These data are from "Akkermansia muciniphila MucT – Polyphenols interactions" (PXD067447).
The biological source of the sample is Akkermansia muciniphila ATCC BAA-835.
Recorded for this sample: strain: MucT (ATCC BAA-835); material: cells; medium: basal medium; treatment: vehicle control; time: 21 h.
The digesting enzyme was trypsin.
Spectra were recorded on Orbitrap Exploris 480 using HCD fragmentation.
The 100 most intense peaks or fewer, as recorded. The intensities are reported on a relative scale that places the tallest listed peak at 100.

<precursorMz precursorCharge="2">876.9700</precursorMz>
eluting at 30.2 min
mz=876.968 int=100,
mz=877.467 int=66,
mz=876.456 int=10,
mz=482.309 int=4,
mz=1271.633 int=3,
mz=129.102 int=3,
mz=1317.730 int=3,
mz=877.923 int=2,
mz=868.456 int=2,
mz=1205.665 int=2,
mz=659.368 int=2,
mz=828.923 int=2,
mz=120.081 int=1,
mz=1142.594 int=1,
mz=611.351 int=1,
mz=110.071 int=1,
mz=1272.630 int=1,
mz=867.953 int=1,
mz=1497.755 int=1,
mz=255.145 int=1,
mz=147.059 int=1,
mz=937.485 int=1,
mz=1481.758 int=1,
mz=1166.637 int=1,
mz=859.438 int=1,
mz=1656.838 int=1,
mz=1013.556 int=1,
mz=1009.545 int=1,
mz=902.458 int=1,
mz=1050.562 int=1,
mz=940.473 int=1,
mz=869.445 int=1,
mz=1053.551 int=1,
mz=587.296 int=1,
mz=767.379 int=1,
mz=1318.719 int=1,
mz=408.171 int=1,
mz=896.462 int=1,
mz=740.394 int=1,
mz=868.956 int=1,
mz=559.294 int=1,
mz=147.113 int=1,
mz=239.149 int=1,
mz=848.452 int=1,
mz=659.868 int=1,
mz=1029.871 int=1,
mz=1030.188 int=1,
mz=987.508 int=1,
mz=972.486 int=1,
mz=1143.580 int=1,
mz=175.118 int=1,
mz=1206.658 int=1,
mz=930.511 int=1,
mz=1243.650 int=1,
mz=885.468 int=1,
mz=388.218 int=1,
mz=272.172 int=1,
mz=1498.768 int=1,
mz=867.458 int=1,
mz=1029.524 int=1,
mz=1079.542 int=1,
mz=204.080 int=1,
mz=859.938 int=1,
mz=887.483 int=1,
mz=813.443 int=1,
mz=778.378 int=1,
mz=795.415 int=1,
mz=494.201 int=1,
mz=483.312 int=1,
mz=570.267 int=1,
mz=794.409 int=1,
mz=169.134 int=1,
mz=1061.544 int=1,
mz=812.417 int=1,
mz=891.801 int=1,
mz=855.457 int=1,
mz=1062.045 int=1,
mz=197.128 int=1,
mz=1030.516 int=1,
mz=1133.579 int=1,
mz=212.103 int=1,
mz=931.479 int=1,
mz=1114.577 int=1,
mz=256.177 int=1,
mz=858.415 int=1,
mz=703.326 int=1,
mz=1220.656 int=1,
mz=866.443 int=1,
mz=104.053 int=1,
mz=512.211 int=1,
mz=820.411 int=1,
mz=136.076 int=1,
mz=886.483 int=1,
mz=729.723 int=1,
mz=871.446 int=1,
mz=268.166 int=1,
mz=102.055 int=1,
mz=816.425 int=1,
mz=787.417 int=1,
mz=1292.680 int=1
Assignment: VRAMEILAEEEPLPR (confidence 99%)
Formula: C76H129N21O24S
Theoretical neutral mass: 1751.9240 Da
From protein: Anthranilate synthase (Amuc_1531, B2ULG5)
Residues the ladder does not order: V1-R2, A3-E5, P12-L13
Labelled peaks: prec++ = 876.968 | prec++ iso1 = 877.467 | y4 = 482.309 | b11 = 1271.633 | prec-NH3++ = 868.456 | b10 = 1142.594 | y5 = 611.351 | b11 iso1 = 1272.630 | prec-H2O++ = 867.953 | y13 = 1497.755 | y2-NH3 = 255.145 | b13 = 1481.758 | y10 = 1166.637 | b9 = 1013.556 | y8 = 940.473 | y7 = 869.445 | y9 = 1053.551 | b5 = 587.296 | y6 = 740.394 | prec-NH3++ iso1 = 868.956 | b2-NH3 = 239.149 | y1 = 175.118 | y2 = 272.172 | y13 iso1 = 1498.768 | y4 iso1 = 483.312 | b5-NH3 = 570.267 | b2 = 256.177 | Imm-M = 104.053 | Imm-E = 102.055